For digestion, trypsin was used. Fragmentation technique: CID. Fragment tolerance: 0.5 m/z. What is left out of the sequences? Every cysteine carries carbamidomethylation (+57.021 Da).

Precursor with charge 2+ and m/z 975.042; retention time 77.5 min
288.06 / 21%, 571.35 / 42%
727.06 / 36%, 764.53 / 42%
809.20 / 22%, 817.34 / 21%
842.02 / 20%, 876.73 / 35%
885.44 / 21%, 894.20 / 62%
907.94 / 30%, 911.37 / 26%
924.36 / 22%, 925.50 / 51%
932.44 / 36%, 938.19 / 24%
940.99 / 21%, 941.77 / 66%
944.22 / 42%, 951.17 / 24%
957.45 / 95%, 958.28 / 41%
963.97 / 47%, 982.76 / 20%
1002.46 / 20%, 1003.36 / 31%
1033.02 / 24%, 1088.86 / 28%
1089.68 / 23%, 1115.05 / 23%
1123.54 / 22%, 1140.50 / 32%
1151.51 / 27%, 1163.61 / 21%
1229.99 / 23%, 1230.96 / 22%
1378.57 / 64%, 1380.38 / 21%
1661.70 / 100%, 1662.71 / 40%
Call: VPGDIVEVAVGDKVPADIR
Conf.: 0.30
Runners-up: VPGDIVEVAVGDKVPADLR (0.30)
Measured neutral mass: 1948.069 Da
Ion assignments for the leading candidate: y2 (288.06) | y5 (571.35) | b8 (809.20) | y17^2 (876.73) | y18^2 (925.50) | y11-NH3 or a12 (1123.54) | y11 (1140.50) | b12 (1151.51) | b14 (1378.57) | b17 (1661.70) | b17 M+1 (1662.71)